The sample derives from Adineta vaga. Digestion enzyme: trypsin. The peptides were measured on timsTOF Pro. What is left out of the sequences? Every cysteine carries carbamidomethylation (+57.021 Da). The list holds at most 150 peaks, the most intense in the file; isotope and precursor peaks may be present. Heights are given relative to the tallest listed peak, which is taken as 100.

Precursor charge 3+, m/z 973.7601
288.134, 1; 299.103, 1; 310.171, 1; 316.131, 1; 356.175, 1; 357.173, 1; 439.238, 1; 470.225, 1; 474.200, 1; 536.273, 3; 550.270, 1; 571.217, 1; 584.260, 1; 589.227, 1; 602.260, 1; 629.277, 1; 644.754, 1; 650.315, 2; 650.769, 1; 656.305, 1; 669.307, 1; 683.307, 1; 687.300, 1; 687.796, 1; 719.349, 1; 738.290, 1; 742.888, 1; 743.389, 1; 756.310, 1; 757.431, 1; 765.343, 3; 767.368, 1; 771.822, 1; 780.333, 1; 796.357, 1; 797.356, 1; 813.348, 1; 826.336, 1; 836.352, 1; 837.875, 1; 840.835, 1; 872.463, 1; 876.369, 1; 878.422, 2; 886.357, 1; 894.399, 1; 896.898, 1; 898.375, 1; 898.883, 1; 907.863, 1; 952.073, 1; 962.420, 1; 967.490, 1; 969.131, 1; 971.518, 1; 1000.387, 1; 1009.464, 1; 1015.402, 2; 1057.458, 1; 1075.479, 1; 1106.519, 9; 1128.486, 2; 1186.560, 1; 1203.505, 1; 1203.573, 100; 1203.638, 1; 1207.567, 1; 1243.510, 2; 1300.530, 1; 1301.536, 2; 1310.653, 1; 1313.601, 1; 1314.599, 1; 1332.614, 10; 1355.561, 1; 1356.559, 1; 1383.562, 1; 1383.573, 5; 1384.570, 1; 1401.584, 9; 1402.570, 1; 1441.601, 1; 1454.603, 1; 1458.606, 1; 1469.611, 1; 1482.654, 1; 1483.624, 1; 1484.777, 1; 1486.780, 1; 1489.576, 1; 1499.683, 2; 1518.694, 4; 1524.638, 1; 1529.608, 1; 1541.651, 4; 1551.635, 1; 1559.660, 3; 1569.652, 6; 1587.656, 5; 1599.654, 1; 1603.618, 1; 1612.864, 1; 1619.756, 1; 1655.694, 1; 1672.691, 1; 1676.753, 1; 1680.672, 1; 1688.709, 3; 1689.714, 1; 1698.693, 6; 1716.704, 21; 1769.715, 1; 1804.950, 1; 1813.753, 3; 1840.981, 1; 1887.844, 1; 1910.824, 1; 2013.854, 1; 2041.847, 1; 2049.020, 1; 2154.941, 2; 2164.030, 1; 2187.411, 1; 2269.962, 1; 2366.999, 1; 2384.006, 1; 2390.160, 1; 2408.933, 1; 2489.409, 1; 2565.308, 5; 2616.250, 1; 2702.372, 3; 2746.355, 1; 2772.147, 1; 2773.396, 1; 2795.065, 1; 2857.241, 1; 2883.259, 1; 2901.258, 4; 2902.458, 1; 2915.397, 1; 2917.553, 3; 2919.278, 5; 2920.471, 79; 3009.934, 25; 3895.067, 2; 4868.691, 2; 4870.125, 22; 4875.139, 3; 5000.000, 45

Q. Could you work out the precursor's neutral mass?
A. 2918.258 Da, found by subtracting 1.00728 from the m/z and multiplying the difference by 3.

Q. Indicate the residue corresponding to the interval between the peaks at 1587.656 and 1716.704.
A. That is a gap of 129.048, so it matches glutamate (E) (residue mass 129.043).

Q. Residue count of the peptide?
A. Residues: 24.

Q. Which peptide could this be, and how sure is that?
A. {"KPEDWDDEIDGTWEPPMIDNPEYK": "99%"}

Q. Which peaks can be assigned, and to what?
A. 288.134 int TW; 316.131 int WE; 439.238 int PPMI; 470.225 b4; 474.200 int GTWE; 536.273 y4; 650.315 y5; 650.769 b11^2+; 656.305 b5; 765.343 y6; 878.422 y7; 886.357 b7; 898.375 b15-H2O^2+; 898.883 b15-H2O^2+ M+1; 1009.464 y8; 1015.402 b8; 1106.519 y9; 1128.486 b9; 1203.573 y10; 1243.510 b10; 1300.530 b11; 1301.536 b11 M+1; 1332.614 y11; 1383.573 b12-H2O; 1384.570 b12-H2O M+1; 1401.584 b12; 1518.694 y12; 1559.660 a13; 1569.652 b13-H2O; 1587.656 b13; 1619.756 y13; 1676.753 y14; 1688.709 a14; 1689.714 a14 M+1; 1698.693 b14-H2O; 1716.704 b14; 1813.753 b15; 1887.844 y16-NH3; 1910.824 b16; 2013.854 a17; 2041.847 b17; 2154.941 b18; 2269.962 b19; 2384.006 b20; 2919.278 precursor

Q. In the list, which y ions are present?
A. y4, y5, y6, y7, y8, y9, y10, y11, y12, y13 and y14.

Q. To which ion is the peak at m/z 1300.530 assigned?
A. m/z 1300.530 is b11: the first 11 residues (KPEDWDDEIDG), charge 1+.

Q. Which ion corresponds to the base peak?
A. The signal at m/z 1203.573 is annotated y10: the last 10 residues (PPMIDNPEYK), charge 1+.